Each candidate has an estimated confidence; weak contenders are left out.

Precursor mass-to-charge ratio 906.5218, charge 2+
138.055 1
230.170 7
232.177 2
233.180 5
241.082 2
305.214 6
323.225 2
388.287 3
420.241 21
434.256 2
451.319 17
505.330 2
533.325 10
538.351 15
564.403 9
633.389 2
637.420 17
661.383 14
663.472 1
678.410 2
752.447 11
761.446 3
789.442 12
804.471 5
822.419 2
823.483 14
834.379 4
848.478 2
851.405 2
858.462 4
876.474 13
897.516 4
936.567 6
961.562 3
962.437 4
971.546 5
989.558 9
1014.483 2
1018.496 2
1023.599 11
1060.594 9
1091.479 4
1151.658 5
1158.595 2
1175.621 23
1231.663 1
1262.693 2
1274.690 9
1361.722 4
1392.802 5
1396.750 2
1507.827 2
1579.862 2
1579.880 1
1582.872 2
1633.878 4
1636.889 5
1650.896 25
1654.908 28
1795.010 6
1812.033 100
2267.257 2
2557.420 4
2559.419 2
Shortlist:
* (tmtpro)-DIQQSLADVSK(tmtpro) (confident, 99%)
Precursor mass error: +0.3 ppm | Bond coverage: 10 of 10 | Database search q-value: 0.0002 | Source protein: Exocyst complex component 3 (Exoc3, Q62825) | Measured neutral mass: 1811.029 Da
Marked peaks: 305.214 intact tag, 420.241 b1+, 451.319 y1+, 505.330 a2+, 533.325 b2+, 538.351 y2+, 633.389 a3+, 637.420 y3+, 661.383 b3+, 752.447 y4+, 761.446 a4+, 789.442 b4+, 823.483 y5+, 848.478 a5+, 858.462 b5-H2O+, 876.474 b5+, 897.516 precursor-H2O++, 936.567 y6+, 961.562 a6+, 971.546 b6-H2O+, 989.558 b6+, 1023.599 y7+, 1060.594 b7+, 1151.658 y8+, 1158.595 b8-NH3+, 1175.621 b8+, 1262.693 y9-NH3+, 1274.690 b9+, 1361.722 b10+, 1392.802 y10+, 1812.033 precursor+

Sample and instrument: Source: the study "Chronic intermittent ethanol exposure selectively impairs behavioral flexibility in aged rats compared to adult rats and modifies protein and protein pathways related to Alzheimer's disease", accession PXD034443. Taxonomy: Rattus norvegicus. Conditions of this sample: material: hippocampus; time: aged (70 weeks old at start); tmt mix: ethanol gavage and water gavage rats; fraction: 24. Peptides were produced with trypsin as the protease. Data were collected on Q Exactive HF.